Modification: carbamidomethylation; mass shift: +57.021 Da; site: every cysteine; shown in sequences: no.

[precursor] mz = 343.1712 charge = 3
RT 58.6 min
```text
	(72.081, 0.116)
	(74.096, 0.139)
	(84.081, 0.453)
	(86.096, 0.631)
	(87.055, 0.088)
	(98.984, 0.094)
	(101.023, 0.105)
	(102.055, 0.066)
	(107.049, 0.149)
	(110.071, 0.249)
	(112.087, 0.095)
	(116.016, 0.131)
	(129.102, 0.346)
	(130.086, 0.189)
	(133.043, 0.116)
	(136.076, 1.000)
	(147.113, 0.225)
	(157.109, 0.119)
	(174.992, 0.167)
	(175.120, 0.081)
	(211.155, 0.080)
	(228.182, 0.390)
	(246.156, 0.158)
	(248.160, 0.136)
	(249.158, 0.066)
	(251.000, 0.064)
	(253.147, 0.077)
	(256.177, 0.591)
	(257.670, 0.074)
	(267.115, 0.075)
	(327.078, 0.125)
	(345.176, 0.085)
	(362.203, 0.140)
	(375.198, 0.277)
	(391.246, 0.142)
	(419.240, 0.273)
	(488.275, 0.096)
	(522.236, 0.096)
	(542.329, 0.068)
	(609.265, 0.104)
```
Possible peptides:
* RVYSCNTK (confidence 99%)
Formula: C42H70N14O14S | Monoisotopic mass: 1026.4917 Da | Intensity explained: 60%
Interpreted peaks: 147.113 is y1, 248.160 is y2, 362.203 is y3, 522.236 is y4, 609.265 is y5, 256.177 is b2, 419.240 is b3, 129.102 is y1-H2O, 130.086 is y1-NH3, 345.176 is y3-NH3, 228.182 is a2, 391.246 is a3, 72.081 is Imm-V, 84.081 is Imm-K-NH3, 87.055 is Imm-N, 112.087 is Imm-R-NH3, 133.043 is Imm-C(cam), 136.076 is Imm-Y

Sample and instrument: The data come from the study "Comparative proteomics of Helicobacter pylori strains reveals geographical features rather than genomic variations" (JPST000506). Sample details: organism: Helicobacter pylori. For digestion, trypsin was used.